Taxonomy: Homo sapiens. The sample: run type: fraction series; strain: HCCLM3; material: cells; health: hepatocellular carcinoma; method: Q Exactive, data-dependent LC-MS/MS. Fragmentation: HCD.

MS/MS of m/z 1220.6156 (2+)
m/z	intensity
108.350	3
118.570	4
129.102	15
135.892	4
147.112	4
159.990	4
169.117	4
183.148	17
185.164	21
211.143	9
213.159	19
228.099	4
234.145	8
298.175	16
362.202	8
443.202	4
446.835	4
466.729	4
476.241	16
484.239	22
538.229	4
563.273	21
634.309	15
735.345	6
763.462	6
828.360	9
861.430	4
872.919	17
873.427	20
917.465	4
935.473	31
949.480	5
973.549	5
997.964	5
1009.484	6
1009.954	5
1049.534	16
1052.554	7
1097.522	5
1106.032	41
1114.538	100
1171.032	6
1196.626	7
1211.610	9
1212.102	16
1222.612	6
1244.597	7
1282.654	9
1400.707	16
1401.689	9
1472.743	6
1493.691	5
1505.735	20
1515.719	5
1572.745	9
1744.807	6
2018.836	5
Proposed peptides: {"VLPLSADTAGDRPPDSLTASNQSK": "near certain, 99%"}
Bonds covered: 15 of 23 | Taxon: Homo sapiens | Order not shown by the fragments: V1-L2, P3-L4, S5-D7, T8-A9, P13-D15, S16-L17
Annotation: 129.102 y(1)-H2O, 147.112 y(1), 183.148 int. LP-CO, 185.164 a(2), 211.143 int. LP, 213.159 b(2), 234.145 y(2), 298.175 int. PLS, 362.202 y(3), 476.241 y(4), 484.239 int. PLSAD, 563.273 y(5), 634.309 y(6), 735.345 y(7), 872.919 y(17)++, 873.427 y(17)++ isotope, 917.465 y(9)-H2O, 935.473 y(9), 1009.484 y(20)++, 1106.032 y(22)-NH3++, 1114.538 y(22)++, 1196.626 b(12), 1211.610 precursor-H2O++, 1212.102 precursor-NH3++, 1244.597 y(12), 1400.707 y(13), 1505.735 b(15), 1515.719 y(14), 1572.745 y(15), 1744.807 y(17)